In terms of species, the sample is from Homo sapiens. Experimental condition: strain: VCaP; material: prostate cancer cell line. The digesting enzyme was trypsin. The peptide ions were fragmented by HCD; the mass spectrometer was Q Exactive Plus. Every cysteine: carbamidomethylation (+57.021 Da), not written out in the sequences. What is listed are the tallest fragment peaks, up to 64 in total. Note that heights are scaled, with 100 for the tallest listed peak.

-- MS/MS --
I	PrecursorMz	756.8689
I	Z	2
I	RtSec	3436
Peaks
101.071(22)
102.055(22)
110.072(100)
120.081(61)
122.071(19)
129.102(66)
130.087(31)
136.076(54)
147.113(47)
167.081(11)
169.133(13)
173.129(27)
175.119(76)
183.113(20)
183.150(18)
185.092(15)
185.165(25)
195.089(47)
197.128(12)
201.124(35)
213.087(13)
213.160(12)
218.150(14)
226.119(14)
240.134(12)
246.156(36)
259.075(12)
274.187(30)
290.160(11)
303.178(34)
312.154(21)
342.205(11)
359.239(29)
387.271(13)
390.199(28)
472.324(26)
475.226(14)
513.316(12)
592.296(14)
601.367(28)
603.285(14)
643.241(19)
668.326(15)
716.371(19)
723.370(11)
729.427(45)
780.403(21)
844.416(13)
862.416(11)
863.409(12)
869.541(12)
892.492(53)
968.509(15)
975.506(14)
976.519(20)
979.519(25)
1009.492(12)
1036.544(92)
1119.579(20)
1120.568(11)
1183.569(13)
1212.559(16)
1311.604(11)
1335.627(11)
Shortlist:
1) ISEM[+15.9949]GSYQELLAR (good, 90%)
Modifications: oxidation on M4; Formula: C64H105N17O23S; Error: -3.8 ppm; Explained intensity: 41%; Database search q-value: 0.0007; Protein match: Multidrug resistance-associated protein 1 (ABCC1, P33527); Measured neutral mass: 1511.723 Da
Explained peaks: 1036.544: y9, 175.119: y1, 136.076: imm(Y), 892.492: y7, 729.427: y6, 246.156: y2, 201.124: b2, 359.239: y3, 601.367: y5, 173.129: a2, 472.324: y4, 979.519: y8, 101.071: imm(Q), 102.055: imm(E), 312.154: b3-18, 1119.579: y10-64, 183.113: b2-18, 592.296: y10^2+, 1183.569: y10